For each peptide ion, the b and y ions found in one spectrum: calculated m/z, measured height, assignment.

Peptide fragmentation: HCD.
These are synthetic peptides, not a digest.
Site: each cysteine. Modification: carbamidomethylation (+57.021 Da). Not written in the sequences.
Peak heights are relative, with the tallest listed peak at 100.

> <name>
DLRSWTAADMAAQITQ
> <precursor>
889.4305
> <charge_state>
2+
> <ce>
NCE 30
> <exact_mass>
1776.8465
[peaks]
147.076|54 <y1>
248.124|100 <y2>
361.208|12 <y3>
385.219|7 <b3>
451.230|4 <b8^2>
472.251|5 <b4>
489.267|6 <y4>
508.743|34 <b9^2>
574.264|26 <b10^2>
609.782|38 <b11^2>
645.301|18 <b12^2>
658.331|7 <b5>
759.378|9 <b6>
765.872|8 <b14^2>
816.396|6 <b15^2>
830.416|12 <b7>
901.453|19 <b8>
1016.480|58 <b9>
1147.520|24 <b10>
1218.557|27 <b11>
1289.594|38 <b12>
1417.653|47 <b13>
1530.737|17 <b14>
1631.785|3 <b15>
END

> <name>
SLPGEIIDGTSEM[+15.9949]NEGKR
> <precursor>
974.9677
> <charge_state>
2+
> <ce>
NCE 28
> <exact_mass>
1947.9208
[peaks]
175.119|3 <y1>
201.123|2 <b2>
360.235|3 <y3>
484.240|2 <b5>
597.324|4 <b6>
733.351|3 <y13^2>
797.872|2 <y14^2>
825.435|3 <b8>
874.910|100 <y16^2>
966.431|12 <y8>
1067.479|3 <y9>
1124.500|15 <y10>
1239.527|12 <y11>
1352.611|9 <y12>
1465.695|2 <y13>
END

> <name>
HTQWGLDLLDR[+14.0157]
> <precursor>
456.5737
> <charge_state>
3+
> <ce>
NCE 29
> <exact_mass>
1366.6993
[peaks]
189.135|42 <y1>
239.114|19 <b2>
304.162|40 <y2>
305.640|8 <b5^2>
367.172|7 <b3>
417.246|95 <y3>
530.330|57 <y4>
610.273|61 <b5>
645.357|100 <y5>
723.357|6 <b6>
758.441|15 <y6>
815.462|7 <y7>
838.384|35 <b7>
END

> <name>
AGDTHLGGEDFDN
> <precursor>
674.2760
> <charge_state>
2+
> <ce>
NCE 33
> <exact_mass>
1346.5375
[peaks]
129.066|9 <b2>
133.061|100 <y1>
244.093|7 <b3>
248.088|60 <y2>
345.140|2 <b4>
395.156|6 <y3>
419.688|2 <b9^2>
477.202|18 <b10^2>
482.199|37 <b5>
550.736|2 <b11^2>
595.283|52 <b6>
608.249|4 <b12^2>
652.305|14 <b7>
709.326|10 <b8>
838.369|22 <b9>
953.396|68 <b10>
1100.464|20 <b11>
1104.459|1 <y10>
1215.491|25 <b12>
END

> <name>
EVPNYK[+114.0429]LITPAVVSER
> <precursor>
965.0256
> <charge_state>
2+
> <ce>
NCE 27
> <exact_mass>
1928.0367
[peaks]
175.119|2 <y1>
229.118|1 <b2>
391.194|6 <y3>
490.262|5 <y4>
589.330|2 <y5>
603.277|3 <b5>
663.891|1 <y11^2>
745.422|6 <y12^2>
757.420|31 <y7>
845.415|3 <b6>
850.970|100 <y14^2>
858.468|37 <y8>
900.504|2 <y15^2>
958.499|2 <b7>
971.552|30 <y9>
1071.583|2 <b8>
1084.636|31 <y10>
1172.631|2 <b9>
1326.774|13 <y11>
1489.837|3 <y12>
1700.933|2 <y14>
END

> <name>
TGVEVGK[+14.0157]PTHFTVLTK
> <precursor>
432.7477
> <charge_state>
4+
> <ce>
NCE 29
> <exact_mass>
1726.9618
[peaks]
147.113|19 <y1>
159.076|20 <b2>
248.160|26 <y2>
258.145|7 <b3>
361.245|16 <y3>
414.912|2 <y11^3>
423.248|8 <y7^2>
447.934|8 <y12^3>
460.313|10 <y4>
490.949|27 <y13^3>
522.298|4 <y9^2>
523.971|27 <y14^3>
542.979|39 <y15^3>
561.361|26 <y5>
584.311|9 <b11^2>
593.353|3 <y10^2>
621.864|51 <y11^2>
634.835|4 <b12^2>
671.398|65 <y12^2>
684.370|8 <b13^2>
708.429|22 <y6>
735.919|100 <y13^2>
782.441|3 <b8>
883.488|2 <b9>
1043.588|18 <y9>
END

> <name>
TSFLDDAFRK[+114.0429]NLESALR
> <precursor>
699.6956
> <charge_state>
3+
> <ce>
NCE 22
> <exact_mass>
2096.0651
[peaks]
189.087|31 <b2>
336.155|23 <b3>
446.272|9 <y4>
449.239|11 <b4>
564.266|6 <b5>
575.315|28 <y5>
600.844|10 <y9^2>
648.323|10 <b10^2>
674.378|13 <y10^2>
688.399|17 <y6>
705.344|11 <b11^2>
709.897|18 <y11^2>
761.886|19 <b12^2>
767.410|38 <y12^2>
802.442|6 <y7>
824.924|100 <y13^2>
826.407|10 <b13^2>
869.923|3 <b14^2>
881.466|92 <y14^2>
955.000|89 <y15^2>
998.516|9 <y16^2>
1044.580|5 <y8>
END

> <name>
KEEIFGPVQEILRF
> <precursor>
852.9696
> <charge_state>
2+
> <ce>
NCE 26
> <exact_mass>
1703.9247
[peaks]
166.086|2 <y1>
258.145|21 <b2>
322.187|16 <y2>
387.187|27 <b3>
435.271|11 <y3>
500.271|53 <b4>
529.803|2 <y9^2>
548.355|14 <y4>
603.338|6 <y10^2>
647.340|62 <b5>
659.880|3 <y11^2>
677.398|9 <y5>
704.361|34 <b6>
724.401|3 <y12^2>
770.430|50 <b13^2>
788.922|11 <y13^2>
801.414|2 <b7>
805.457|16 <y6>
900.483|8 <b8>
904.525|2 <y7>
1001.578|46 <y8>
1028.541|4 <b9>
1058.599|100 <y9>
1157.584|4 <b10>
1205.668|72 <y10>
1318.752|11 <y11>
1383.752|2 <b12>
1447.794|4 <y12>
END

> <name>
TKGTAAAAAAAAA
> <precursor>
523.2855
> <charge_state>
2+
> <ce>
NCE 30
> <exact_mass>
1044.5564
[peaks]
161.092|61 <y2>
230.150|4 <b2>
232.129|11 <y3>
303.166|4 <y4>
336.687|16 <b8^2>
372.206|63 <b9^2>
374.203|2 <y5>
407.725|100 <b10^2>
443.243|36 <b11^2>
459.256|4 <b5>
478.762|3 <b12^2>
530.293|10 <b6>
601.330|15 <b7>
672.367|27 <b8>
743.405|54 <b9>
814.442|81 <b10>
885.479|71 <b11>
956.516|4 <b12>
END

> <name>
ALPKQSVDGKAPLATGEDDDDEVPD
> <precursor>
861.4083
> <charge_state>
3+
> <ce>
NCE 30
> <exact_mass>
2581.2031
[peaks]
185.128|2 <b2>
231.098|100 <y2>
282.181|2 <b3>
330.166|2 <y3>
538.335|2 <b5>
724.435|1 <b7>
839.462|3 <b8>
1024.579|1 <b10>
1062.508|3 <b21^2>
1095.616|3 <b11>
1127.030|4 <b22^2>
1176.564|3 <b23^2>
END